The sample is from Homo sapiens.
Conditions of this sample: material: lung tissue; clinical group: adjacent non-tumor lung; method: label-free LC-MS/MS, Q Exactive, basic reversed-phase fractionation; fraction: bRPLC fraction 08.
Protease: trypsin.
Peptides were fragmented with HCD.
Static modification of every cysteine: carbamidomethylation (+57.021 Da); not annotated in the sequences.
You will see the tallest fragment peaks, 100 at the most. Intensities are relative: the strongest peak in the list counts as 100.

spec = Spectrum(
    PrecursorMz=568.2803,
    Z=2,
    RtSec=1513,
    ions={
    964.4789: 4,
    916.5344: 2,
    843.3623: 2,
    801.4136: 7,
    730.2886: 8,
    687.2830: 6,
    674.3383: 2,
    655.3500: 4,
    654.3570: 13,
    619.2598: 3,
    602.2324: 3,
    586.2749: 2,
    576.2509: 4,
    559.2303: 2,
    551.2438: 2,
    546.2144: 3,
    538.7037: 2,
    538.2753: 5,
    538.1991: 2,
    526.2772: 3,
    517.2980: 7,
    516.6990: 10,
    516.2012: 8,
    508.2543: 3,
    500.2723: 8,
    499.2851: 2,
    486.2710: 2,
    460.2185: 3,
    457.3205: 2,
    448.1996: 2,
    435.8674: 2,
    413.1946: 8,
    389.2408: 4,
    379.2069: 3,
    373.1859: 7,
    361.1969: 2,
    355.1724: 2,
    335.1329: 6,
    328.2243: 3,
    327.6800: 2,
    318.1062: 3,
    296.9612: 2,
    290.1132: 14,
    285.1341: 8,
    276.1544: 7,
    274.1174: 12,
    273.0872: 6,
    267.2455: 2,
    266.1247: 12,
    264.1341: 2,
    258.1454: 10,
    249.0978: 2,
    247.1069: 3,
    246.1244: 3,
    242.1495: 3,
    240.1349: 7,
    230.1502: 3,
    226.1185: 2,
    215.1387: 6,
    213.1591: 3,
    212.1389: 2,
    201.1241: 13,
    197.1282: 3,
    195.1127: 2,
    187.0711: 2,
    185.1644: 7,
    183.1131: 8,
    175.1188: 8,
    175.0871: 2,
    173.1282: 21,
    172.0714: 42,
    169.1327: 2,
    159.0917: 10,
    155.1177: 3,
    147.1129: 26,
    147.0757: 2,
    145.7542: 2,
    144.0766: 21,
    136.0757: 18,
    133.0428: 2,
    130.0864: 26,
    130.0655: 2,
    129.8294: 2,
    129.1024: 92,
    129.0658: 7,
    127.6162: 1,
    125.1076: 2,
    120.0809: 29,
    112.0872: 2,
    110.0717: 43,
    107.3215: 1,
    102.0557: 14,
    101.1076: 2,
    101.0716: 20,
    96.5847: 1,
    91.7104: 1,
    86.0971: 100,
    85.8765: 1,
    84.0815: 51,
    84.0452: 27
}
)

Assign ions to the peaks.
- 147.1129: y1 +K
- 276.1544: y2 +E
- 389.2408: y3 +L
- 517.2980: y4 +Q
- 654.3570: y5 +H
- 327.6800: y5^2+
- 801.4136: y6 +F
- 964.4789: y7 +Y
- 172.0714: b1 +(+43.01)-Q
- 335.1329: b2 +Y
- 619.2598: b4 +FH
- 129.1024: y1-H2O
- 130.0864: y1-NH3
- 258.1454: y2-H2O
- 499.2851: y4-H2O
- 500.2723: y4-NH3
- 318.1062: b2-NH3
- 602.2324: b4-NH3
- 730.2886: b5-NH3
- 843.3623: b6-NH3
- 144.0766: a1
- 242.1495: internal QL
- 266.1247: internal HQ
- 285.1341: internal FH
- 379.2069: internal HQL
- 413.1946: internal FHQ
- 448.1996: internal YFH
- 526.2772: internal FHQL
- 576.2509: internal YFHQ
- 84.0452: E-H2O immonium
- 84.0815: K-NH3 immonium
- 86.0971: L/I immonium
- 101.0716: Q immonium
- 101.1076: K immonium
- 102.0557: E immonium
- 110.0717: H immonium
- 120.0809: F immonium
- 136.0757: Y immonium

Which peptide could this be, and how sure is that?
1. (+43.01)-QYFHQLEK, 99%

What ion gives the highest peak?
Ion: L/I immonium. m/z: 86.0971. Corresponds to the immonium ion of leucine or isoleucine.